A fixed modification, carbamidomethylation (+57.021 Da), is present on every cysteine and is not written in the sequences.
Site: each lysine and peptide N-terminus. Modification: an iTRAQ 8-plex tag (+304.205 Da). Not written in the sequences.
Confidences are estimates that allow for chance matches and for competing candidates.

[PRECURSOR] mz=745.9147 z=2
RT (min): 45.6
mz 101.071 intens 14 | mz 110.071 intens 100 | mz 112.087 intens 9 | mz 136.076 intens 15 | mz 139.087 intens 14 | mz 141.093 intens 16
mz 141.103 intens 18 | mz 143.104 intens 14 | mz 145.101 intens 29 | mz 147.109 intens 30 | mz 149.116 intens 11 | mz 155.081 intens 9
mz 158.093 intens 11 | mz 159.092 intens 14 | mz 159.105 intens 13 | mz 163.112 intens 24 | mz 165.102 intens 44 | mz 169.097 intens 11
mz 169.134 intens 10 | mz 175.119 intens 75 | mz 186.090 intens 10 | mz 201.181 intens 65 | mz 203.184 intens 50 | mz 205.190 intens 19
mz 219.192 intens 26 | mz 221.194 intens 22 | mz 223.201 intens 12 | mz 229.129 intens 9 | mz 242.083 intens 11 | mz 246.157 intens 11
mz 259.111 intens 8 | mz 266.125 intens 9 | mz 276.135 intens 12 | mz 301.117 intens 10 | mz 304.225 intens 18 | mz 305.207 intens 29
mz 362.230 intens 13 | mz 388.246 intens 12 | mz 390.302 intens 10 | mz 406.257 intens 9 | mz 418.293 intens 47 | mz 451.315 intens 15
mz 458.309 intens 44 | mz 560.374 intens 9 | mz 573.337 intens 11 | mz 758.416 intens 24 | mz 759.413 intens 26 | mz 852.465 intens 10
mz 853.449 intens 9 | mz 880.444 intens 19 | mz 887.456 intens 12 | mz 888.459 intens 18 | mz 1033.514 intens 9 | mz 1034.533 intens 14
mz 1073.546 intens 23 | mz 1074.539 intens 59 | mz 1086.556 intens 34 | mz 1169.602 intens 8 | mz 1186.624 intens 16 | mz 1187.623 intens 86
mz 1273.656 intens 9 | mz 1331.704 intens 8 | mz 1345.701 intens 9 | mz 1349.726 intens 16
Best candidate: LWEGQDVLAR
Assignment confidence: 99%
PTMs: only the fixed ones
Molecular formula: C60[13C]7H107N18[15N]O19
Precursor error: -3.2 ppm
Source protein: PHD finger protein 1 (PHF1, A0A8C2Y2I0)
Residues: 75-84
Species: Capra hircus
Neutral mass: 1489.815 Da
Residues the ladder does not order: G4-Q5, V7-L8
Ion assignments: 101.071 immonium Q | 112.087 immonium R-NH3 | 158.093 y1-NH3 | 159.092 immonium W | 175.119 y1 | 229.129 y2-NH3 | 246.157 y2 | 301.117 int. GQD | 390.302 a1 | 418.293 b1 | 458.309 y4 | 573.337 y5 | 758.416 y7 | 887.456 y8 | 1033.514 b6 | 1073.546 y9

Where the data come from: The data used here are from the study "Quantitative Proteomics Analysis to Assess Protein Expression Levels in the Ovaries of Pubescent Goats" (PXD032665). The sample originates from Capra hircus. Recorded for this sample: strain: Anhui white goat; material: ovary; itraq mix: prepubertal and pubertal ovaries. The proteins underwent trypsin digestion. Tandem mass spectra were obtained on Q Exactive HF.